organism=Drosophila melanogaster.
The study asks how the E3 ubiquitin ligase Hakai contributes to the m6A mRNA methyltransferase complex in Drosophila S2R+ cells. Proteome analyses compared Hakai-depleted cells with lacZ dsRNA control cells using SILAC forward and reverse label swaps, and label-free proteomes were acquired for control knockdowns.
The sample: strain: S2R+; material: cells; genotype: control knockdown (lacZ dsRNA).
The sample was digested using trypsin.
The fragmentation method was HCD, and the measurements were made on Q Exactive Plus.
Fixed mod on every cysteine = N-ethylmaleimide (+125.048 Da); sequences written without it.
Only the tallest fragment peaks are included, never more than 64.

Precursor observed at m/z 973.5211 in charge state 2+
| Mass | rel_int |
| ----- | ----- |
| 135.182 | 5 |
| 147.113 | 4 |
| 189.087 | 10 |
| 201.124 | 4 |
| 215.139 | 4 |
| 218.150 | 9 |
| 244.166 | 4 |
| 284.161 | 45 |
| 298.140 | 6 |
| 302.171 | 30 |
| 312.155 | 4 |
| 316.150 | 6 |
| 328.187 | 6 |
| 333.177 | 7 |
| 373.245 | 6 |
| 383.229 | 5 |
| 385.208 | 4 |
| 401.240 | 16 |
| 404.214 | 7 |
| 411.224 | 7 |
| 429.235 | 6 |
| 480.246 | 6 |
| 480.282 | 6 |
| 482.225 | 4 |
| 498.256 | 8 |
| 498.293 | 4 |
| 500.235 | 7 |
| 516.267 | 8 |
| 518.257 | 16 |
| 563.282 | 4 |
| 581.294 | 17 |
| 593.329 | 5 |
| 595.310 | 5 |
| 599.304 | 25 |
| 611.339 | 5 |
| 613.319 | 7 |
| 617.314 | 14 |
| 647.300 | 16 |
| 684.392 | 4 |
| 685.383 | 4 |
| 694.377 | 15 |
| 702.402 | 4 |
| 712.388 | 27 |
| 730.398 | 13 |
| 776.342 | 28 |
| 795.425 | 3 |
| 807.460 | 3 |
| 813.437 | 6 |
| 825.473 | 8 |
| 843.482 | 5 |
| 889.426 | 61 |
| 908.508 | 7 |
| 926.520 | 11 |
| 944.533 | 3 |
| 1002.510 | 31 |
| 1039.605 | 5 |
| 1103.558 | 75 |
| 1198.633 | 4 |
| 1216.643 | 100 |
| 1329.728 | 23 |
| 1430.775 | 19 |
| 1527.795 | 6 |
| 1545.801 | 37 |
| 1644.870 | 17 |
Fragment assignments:
m/z 147.113: y1 +K
m/z 218.150: y2 +A
m/z 333.177: y3 +D
m/z 404.214: y4 +A
m/z 518.257: y5 +N
m/z 647.300: y6 +E
m/z 776.342: y7 +E
m/z 889.426: y8 +I
m/z 1002.510: y9 +I
m/z 1103.558: y10 +T
m/z 1216.643: y11 +I
m/z 1329.728: y12 +I
m/z 1430.775: y13 +T
m/z 1545.801: y14 +D
m/z 1644.870: y15 +V
m/z 189.087: b2 +TS
m/z 302.171: b3 +I
m/z 401.240: b4 +V
m/z 516.267: b5 +D
m/z 617.314: b6 +T
m/z 730.398: b7 +I
m/z 843.482: b8 +I
m/z 944.533: b9 +T
m/z 201.124: y2-17
m/z 316.150: y3-17
m/z 1198.633: y11-18
m/z 1527.795: y14-18
m/z 284.161: b3-18
m/z 383.229: b4-18
m/z 498.256: b5-18
m/z 599.304: b6-18
m/z 712.388: b7-18
m/z 825.473: b8-18
m/z 926.520: b9-18
m/z 1039.605: b10-18
m/z 373.245: a4
m/z 702.402: a7
m/z 215.139: int TI
m/z 328.187: int IVD
m/z 429.235: int IVDT
Matches:
#1 TSIVDTIITIIEENADAK, probability 99%
Molecular formula: C84H144N20O32
Calculated monoisotopic mass: 1945.0256 Da
Error: +1.1 ppm
Cleavages seen: 16 of 17
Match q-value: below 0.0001
Observed mass: 1945.028 Da
Stretches of unproven order: T1-S2